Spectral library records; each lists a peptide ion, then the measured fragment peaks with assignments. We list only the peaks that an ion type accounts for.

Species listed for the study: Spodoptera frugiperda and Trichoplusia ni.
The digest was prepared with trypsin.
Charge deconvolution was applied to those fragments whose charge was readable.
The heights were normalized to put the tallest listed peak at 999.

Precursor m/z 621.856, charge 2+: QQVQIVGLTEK
129.1021	138	y1-H2O
130.0863	65	y1-NH3
147.1133	251	y1
228.1346	289	internal-QV
239.1136	251	b2-H2O
240.0979	524	b2-NH3
257.1258	227	b2
258.1448	117	y2-H2O
276.1572	135	y2
338.1815	132	b3-H2O
339.1664	427	b3-NH3
356.1954	191	b3
377.2029	366	y3
466.2402	128	b4-H2O
467.2251	301	b4-NH3
547.3097	782	y5
579.3165	422	b5-H2O
646.3763	999	y6
678.3877	87	b6-H2O
735.4170	155	b7-H2O
759.4607	778	y7
869.5132	116	y8-H2O
870.4922	475	y8-NH3
887.5193	572	y8
986.5832	739	y9
Probability: 99%

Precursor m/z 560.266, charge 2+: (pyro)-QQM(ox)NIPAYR
175.1193	90	y1
240.0984	32	b2
262.0881	28	internal-M(ox)N
387.1352	138	b3
484.1477	30	b4-NH3
501.1792	90	b4
506.2737	999	y4
614.2653	37	b5
619.3531	32	y5
733.4006	50	y6
Probability: 99%

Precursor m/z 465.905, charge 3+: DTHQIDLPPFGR
158.0926	25	y1-NH3
175.1190	34	y1
217.1338	31	internal-PF-CO
238.6348	87	y4++
245.1292	27	internal-PF
266.1253	39	internal-HQ
336.1304	23	b3-H2O
354.1405	82	b3
355.6593	29	b6++
362.1819	26	y3-NH3
367.1720	20	internal-THQ
379.2102	80	y3
458.2523	24	y4-H2O
459.2383	55	y4-NH3
476.2622	999	y4
482.1994	203	b4
494.2357	72	internal-HQID
556.2890	27	y5-NH3
567.2852	15	a5
573.3151	839	y5
595.2817	141	b5
686.3976	22	y6
692.3011	28	b6-H2O
693.2866	50	b6-NH3
710.3113	576	b6
795.4031	44	a7
823.3968	161	b7
Probability: 99%

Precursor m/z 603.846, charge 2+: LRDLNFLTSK
120.0804	55	Imm-F
129.1019	81	y1-H2O
130.0861	27	y1-NH3
147.1125	89	y1
197.1298	13	internal-LT-H2O
215.1389	16	internal-LT
216.1340	32	y2-H2O
234.1450	146	y2
335.1955	94	y3
612.3444	95	b5
731.4194	62	a6
759.4158	247	b6
844.5084	87	a7
872.5037	178	b7
945.5499	32	a8
955.5324	48	b8-H2O
973.5454	76	b8
1032.5884	18	a9
1042.5583	23	b9-H2O
1060.5876	78	b9
1206.6853	999	precursor
Probability: 99%

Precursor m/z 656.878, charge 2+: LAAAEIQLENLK
129.1025	136	y1-H2O
147.1132	195	y1
157.1336	313	a2
185.1287	999	b2
200.1395	265	internal-NL-CO
214.1206	173	internal-AAA
228.1350	244	internal-NL
256.1657	575	b3
503.2836	578	y4
616.3664	180	y5
727.3962	243	y6-NH3
744.4285	697	y6
857.5056	797	y7
986.5540	541	y8
1128.6263	711	y10
Probability: 99%

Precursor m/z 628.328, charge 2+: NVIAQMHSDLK
129.1031	82	y1-H2O
130.0865	50	y1-NH3
147.1131	124	y1
186.1240	909	a2
214.1187	539	b2
260.1973	166	y2
313.1875	52	internal-IAQ
327.2076	129	b3
462.2571	91	y4
599.3165	218	y5
730.3537	159	y6
841.3939	79	y7-NH3
858.4121	203	y7
911.4434	49	y8-H2O
929.4516	881	y8
996.4500	67	b9
1042.5349	999	y9
Probability: 99%